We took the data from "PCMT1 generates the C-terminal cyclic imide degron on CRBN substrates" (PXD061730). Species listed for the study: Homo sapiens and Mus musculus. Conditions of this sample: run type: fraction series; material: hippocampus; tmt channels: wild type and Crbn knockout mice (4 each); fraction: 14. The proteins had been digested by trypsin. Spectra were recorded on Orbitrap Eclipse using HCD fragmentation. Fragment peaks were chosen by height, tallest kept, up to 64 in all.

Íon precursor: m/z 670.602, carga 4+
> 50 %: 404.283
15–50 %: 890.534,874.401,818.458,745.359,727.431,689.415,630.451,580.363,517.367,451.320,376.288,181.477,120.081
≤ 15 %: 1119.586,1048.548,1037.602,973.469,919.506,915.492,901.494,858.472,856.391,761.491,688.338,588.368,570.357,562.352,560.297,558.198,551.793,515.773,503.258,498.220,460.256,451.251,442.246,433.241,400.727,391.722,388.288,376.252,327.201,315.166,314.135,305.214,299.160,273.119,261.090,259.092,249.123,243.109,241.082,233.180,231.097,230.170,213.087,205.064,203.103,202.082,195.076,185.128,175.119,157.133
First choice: [TMTpro]-VPSTETEALASNLM[Oxidation]GMFEK[TMTpro]
Chance of being right: 0.99
Modifications: a TMTpro tag on the N-terminus, oxidation on M14 and a TMTpro tag on K19; Chemical formula: C104[13C]14H193N23[15N]4O38S2; Monoisotopic mass: 2678.3792 Da; Bonds covered: 12 of 18; Measured neutral mass: 2678.379 Da
Assigned peaks: 451.320 [y1 +K[TMTpro]], 580.363 [y2 +E], 727.431 [y3 +F], 858.472 [y4 +M], 915.492 [y5 +G], 404.283 [b1 +[TMTpro]-V], 588.368 [b3 +PS], 689.415 [b4 +T], 818.458 [b5 +E], 919.506 [b6 +T], 1048.548 [b7 +E], 1119.586 [b8 +A], 562.352 [y2-H2O], 570.357 [b3-H2O], 901.494 [b6-H2O], 376.288 [a1], 157.133 [int(AL-CO)], 185.128 [int(AL)], 202.082 [int(SN)], 203.103 [int(TE-CO)], 205.064 [int(M[Oxidation]G)], 213.087 [int(TE-H2O)], 231.097 [int(TE)], 273.119 [int(ASN)], 315.166 [int(SNL)], 120.081 [imm(F)], 305.214 [intact tag]